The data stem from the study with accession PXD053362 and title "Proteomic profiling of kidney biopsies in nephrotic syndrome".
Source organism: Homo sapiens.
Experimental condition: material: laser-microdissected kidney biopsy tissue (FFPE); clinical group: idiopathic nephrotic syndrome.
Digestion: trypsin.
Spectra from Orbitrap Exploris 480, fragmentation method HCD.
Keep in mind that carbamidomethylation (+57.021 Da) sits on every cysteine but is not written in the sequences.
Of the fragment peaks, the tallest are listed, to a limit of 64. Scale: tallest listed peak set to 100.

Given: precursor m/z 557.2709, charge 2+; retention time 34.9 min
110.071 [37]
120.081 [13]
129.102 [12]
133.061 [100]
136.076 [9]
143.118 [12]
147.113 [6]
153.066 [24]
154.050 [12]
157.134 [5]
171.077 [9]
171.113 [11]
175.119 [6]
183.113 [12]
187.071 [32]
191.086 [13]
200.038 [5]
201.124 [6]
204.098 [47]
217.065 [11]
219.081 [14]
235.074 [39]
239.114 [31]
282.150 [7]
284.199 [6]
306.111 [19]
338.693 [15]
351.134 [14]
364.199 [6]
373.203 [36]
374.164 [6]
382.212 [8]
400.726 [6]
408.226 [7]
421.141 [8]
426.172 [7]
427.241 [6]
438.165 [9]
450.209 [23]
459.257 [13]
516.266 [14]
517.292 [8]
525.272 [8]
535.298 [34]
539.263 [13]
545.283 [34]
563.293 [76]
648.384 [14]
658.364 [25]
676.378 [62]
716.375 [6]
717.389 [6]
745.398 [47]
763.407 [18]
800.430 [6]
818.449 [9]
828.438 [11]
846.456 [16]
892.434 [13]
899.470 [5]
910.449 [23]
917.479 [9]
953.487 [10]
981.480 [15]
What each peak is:
- y1, 133.061
- b6, 563.293
- b7, 676.378
- y2, 204.098
- b8-H2O, 745.398
- SM(+15.99) internal, 235.074
- immonium H, 110.071
- b8-H2O^2, 373.203
- a6, 535.298
- b6-H2O, 545.283
- y2-NH3, 187.071
- b2, 239.114
- b7-H2O, 658.364
- b9, 910.449
- b5, 450.209
- SM(+15.99)A internal, 306.111
- b8, 763.407
- b7^2, 338.693
- b10, 981.480
- a7, 648.384
- y3, 351.134
- M(+15.99)A internal, 219.081
- M(+15.99)A-CO internal, 191.086
- b9-H2O, 892.434
- LS-H2O internal, 183.113
- GI-CO internal, 143.118
- GI internal, 171.113
- SM(+15.99)-H2O internal, 217.065
- a10, 953.487
- y4, 438.165
- b10-CH4SO, 917.479
- y4-NH3, 421.141
- prec-CH4SO^2, 525.272
- b8^2, 382.212
- b6^2, 282.150
- LS internal, 201.124
- y4-CH4SO, 374.164
- GIL internal, 284.199
Peptide call: HTGPGILSM(+15.99)AN
Match confidence: highly likely
Other candidates: HTGPGLLSM(+15.99)AN (less likely)
I/L variants: identical fragment masses.
PTMs: oxidation on M9
Calculated monoisotopic mass: 1112.5284 Da
Precursor mass error: -1.1 ppm
Matched intensity: 79%
Cleavages seen: 7 of 10
Observed mass: 1112.527 Da
Order taken from the database: H1-T2, G3-G5